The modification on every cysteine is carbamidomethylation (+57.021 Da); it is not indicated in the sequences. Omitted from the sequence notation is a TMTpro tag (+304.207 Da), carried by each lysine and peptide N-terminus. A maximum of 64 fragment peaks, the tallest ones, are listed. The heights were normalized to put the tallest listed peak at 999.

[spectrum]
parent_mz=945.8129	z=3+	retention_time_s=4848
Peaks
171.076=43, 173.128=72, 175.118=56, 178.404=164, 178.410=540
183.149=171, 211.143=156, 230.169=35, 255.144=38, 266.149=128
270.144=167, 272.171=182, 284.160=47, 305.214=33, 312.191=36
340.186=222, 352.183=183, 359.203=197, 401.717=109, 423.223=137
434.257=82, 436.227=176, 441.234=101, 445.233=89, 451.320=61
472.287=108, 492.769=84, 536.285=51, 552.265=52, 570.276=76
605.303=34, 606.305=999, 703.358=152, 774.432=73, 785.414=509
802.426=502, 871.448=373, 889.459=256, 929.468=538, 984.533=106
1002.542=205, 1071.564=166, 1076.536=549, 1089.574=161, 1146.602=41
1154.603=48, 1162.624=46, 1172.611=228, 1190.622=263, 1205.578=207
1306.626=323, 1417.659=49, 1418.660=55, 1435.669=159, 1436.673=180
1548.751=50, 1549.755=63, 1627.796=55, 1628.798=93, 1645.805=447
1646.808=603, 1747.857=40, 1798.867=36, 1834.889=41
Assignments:
175.12	y1
272.17	y2
359.20	y3
472.29	y4
785.41	y7
929.47	y9
1076.54	y10
1205.58	y11
1306.63	y12
1435.67	y13
1548.75	y14
1645.81	y15
434.26	b1
606.31	b3
703.36	b4
802.43	b5
889.46	b6
1002.54	b7
1089.57	b8
1190.62	b9
255.14	y2-NH3
1417.66	y13-H2O
1627.80	y15-H2O
871.45	b6-H2O
984.53	b7-H2O
1071.56	b8-H2O
1172.61	b9-H2O
774.43	a5
1162.62	a9
183.15	internal PL-CO
211.14	internal PL
266.15	internal PVS-H2O
284.16	internal PVS
312.19	internal TPL
340.19	internal PLE
441.23	internal TPLE
570.28	internal PLETE
305.21	cleaved tag
1418.66	y13-H2O 13C
1436.67	y13 13C
1549.76	y14 13C
1628.80	y15-H2O 13C
1646.81	y15 13C
Possible identities:
* EGDPVSLSTPLETEFGSPSELSPR - 99%
PTMs: only the fixed ones
Molecular formula: C117[13C]7H196N28[15N]2O45
Calculated mass: 2834.4146 Da
Error: +0.8 ppm
Share of listed intensity explained: 80%
Backbone bonds with an ion: 19 of 23
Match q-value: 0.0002
Protein match: Telomerase Cajal body protein 1 (WRAP53, Q9BUR4)
Residues: 69-92
Observed mass: 2834.417 Da
Residues the ladder does not order: G2-D3, G16-S17, P18-E20

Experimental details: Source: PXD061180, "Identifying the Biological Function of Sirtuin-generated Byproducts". Sample species: Homo sapiens. Cleaved with trypsin. For these measurements the instrument was Orbitrap Fusion Lumos and fragmentation was done by HCD.